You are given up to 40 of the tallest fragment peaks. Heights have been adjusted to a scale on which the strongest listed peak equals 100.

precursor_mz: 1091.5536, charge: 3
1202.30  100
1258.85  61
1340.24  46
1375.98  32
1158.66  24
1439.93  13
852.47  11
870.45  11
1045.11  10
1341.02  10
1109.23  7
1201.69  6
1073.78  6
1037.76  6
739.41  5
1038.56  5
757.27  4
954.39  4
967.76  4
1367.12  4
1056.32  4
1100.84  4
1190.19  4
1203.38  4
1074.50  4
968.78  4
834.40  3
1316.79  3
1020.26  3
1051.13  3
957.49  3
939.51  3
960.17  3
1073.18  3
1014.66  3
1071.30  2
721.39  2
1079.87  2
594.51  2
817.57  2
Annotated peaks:
  817.57 y14^2
  1045.11 y18^2
  1109.23 y19^2 +Q
  1158.66 y20^2 +V
  1202.30 y21^2 +S
  1258.85 y22^2 +I
  1340.24 y23^2 +Y
  1375.98 y24^2 +A
  1439.93 y25^2 +Q
  757.27 b7
  870.45 b8 +I
  957.49 b9 +S
  1056.32 b10 +V
  852.47 b8-18
Possible identities:
1. GSSYQAYISVQNELVAAYNELRDELALQK (0.90)
Mods: none
Chemical formula: C144H226N38O49
Calculated monoisotopic mass: 3271.6361 Da
Precursor error: +0.9 ppm
Share of listed intensity explained: 76%
Backbone bonds with an ion: 9 of 28
Taxon: Bacteroides thetaiotaomicron
Measured neutral mass: 3271.639 Da
Order not shown by the fragments: G1-Y4, N12-V15, A16-K29

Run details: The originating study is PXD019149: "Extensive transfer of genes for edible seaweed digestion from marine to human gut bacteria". Organism: Bacteroides thetaiotaomicron. The sample: strain: 3731. Digestion of the proteins employed trypsin. The instrument was LTQ Orbitrap Classic, and the fragmentation method was CID. Fragment m/z values are accurate only to about 0.5.